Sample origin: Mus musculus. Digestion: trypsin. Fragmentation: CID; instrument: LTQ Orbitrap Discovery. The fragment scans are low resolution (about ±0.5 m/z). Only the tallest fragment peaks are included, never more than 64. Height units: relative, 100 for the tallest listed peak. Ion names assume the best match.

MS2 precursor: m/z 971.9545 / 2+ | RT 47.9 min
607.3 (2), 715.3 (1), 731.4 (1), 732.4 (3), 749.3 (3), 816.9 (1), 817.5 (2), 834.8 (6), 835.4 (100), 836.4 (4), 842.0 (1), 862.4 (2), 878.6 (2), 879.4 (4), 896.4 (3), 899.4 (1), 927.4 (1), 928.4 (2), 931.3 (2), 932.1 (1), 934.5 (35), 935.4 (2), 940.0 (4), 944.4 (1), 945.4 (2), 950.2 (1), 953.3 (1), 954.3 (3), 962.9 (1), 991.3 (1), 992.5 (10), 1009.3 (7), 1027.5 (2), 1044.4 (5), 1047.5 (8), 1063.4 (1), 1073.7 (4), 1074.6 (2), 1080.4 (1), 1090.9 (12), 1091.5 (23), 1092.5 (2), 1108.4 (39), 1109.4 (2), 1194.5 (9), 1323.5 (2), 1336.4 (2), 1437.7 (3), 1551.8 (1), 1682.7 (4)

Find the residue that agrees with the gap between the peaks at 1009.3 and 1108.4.
The distance between the peaks is 99.1, which fits the residue mass of valine (V), 99.1.

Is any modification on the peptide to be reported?
Yes; oxidation on M2.

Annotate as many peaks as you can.
607.3 is y5+, 732.4 is b6-NH3+, 749.3 is b6+, 835.4 is y7+, 836.4 is y7+ isotope, 879.4 is b7-NH3+, 896.4 is b7+, 934.5 is y8+, 935.4 is y8+ isotope, 992.5 is b8-NH3+, 1009.3 is b8+, 1047.5 is y9+, 1091.5 is b9-NH3+, 1092.5 is b9-NH3+ isotope, 1108.4 is b9+, 1109.4 is b9+ isotope, 1194.5 is y10+, 1682.7 is y14+

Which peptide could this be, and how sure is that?
LM(ox)MNNEFIVPMTEETK [95%]

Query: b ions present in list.
b6, b7, b8 and b9.

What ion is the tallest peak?
The ion observed at m/z 835.4 is y7+. It represents the last 7 residues (PMTEETK), charge 1+.